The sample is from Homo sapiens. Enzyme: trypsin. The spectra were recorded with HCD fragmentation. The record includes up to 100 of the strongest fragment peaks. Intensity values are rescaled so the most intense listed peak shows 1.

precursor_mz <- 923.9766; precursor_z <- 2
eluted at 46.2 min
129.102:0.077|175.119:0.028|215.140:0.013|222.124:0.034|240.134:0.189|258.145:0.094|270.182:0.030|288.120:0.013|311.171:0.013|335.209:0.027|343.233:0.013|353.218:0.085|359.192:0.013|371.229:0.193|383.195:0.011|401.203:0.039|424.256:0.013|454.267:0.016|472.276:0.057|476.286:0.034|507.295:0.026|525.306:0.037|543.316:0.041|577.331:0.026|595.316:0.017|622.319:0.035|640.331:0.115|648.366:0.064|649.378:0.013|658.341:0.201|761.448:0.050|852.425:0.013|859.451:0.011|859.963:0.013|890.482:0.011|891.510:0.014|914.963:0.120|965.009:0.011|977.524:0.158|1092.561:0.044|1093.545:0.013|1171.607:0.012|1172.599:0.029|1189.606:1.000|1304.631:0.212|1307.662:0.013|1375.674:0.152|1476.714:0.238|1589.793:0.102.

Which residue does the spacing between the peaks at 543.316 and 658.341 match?
The difference is 115.025, which corresponds to aspartate (D), residue mass 115.027.

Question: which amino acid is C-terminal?
Arginine [R].

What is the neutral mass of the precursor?
With 1.00728 as the proton mass, (m/z − 1.00728) × 2 = 1845.939 Da.

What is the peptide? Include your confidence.
  EKLTADPDSEIATTSLR	99%

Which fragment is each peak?
1189.606 [y11], 1476.714 [y14], 1304.631 [y12], 658.341 [b6], 371.229 [b3], 240.134 [b2-H2O], 977.524 [y9], 1375.674 [y13], 914.963 [precursor-H2O^2], 640.331 [b6-H2O], 1589.793 [y15], 258.145 [b2], 353.218 [b3-H2O], 648.366 [y6], 472.276 [b4], 761.448 [y7], 1092.561 [y10], 543.316 [b5], 401.203 [int(LTAD)], 525.306 [b5-H2O], 476.286 [y4], 175.119 [y1], 577.331 [y5], 595.316 [y11^2], 454.267 [b4-H2O], 343.233 [a3], 288.120 [int(TAD)], 215.140 [int(LT)], 1171.607 [y11-H2O], 859.451 [y16^2], 890.482 [y8]

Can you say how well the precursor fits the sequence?
A theoretical m/z of 923.9733 puts the error at +3.6 ppm.

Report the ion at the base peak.
The ion y11 gives the peak at m/z 1189.606; it corresponds to the last 11 residues (PDSEIATTSLR), charge 1+.

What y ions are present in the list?
y1, y4, y5, y6, y7, y8, y9, y10, y11, y12, y13, y14, y15 and y16.

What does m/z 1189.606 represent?
Ion: y11. m/z: 1189.606. Corresponds to the last 11 residues (PDSEIATTSLR), charge 1+.